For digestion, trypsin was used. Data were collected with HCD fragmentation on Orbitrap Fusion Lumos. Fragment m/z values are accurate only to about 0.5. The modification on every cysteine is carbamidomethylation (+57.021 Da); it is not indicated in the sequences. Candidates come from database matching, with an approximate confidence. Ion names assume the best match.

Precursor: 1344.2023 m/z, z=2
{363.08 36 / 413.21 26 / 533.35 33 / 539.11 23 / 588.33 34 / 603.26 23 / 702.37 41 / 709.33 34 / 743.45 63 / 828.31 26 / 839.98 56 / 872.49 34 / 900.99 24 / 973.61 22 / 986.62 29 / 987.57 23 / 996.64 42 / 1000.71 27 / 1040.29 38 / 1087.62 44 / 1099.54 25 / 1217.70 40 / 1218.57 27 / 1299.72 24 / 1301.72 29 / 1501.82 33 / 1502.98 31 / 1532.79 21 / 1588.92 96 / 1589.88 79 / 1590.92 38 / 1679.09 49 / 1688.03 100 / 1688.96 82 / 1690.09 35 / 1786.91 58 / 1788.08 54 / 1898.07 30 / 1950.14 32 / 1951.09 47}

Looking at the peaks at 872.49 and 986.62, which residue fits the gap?
Delta = 114.13; match: asparagine (N) (residue mass 114.04).

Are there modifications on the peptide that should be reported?
No, nothing to report.

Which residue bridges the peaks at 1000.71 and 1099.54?
Observed 98.83, residue mass 99.07, matched to valine (V).

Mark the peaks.
363.08  y3
413.21  b4
533.35  y5
743.45  y7
872.49  y8
986.62  y9
987.57  y9 isotope
1000.71  b9
1087.62  y10
1099.54  b10
1299.72  y12
1501.82  y14
1502.98  y14 isotope
1588.92  y15
1589.88  y15 isotope
1688.03  y16
1688.96  y16 isotope
1786.91  y17
1788.08  y17 isotope
1950.14  y18
1951.09  y18 isotope

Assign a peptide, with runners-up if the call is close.
VAQNPDLYVVSSDVLTNEPIGITSR - secure